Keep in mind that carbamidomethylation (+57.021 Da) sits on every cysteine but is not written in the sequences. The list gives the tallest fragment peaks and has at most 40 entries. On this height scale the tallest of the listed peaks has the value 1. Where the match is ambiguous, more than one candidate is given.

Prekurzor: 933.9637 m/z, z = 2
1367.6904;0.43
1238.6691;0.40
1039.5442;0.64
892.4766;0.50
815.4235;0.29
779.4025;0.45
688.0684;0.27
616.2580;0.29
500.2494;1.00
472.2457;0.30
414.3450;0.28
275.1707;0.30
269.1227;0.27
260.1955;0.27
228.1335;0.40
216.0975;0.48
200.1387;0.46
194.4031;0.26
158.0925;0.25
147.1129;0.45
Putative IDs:
1. NATNVEQAFLTM(+15.99)AAEIK [good, 90%]
Modified residues: oxidation on M12; Theoretical neutral mass: 1865.9193 Da; Backbone bonds with an ion: 7 of 16; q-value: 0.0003; From protein: GTP-binding protein o-rab1 (TRIADDRAFT_49844, B3RKM7); Location: 154-170; Observed mass: 1865.913 Da; Stretches of unproven order: N1-V5, Q7-A8, T11-E15
Assigned peaks: 500.2494 is b5, 1039.5442 is y9, 892.4766 is y8, 216.0975 is int TN, 779.4025 is y7, 147.1129 is y1, 1367.6904 is y12, 1238.6691 is y11, 260.1955 is y2, 269.1227 is b3-H2O, 158.0925 is a2

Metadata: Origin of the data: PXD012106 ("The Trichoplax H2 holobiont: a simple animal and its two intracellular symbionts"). The origin of the sample is Trichoplax sp. H2. Sample details: material: whole animals. Protease for the digest: trypsin. How were the spectra acquired? On Q Exactive, using HCD.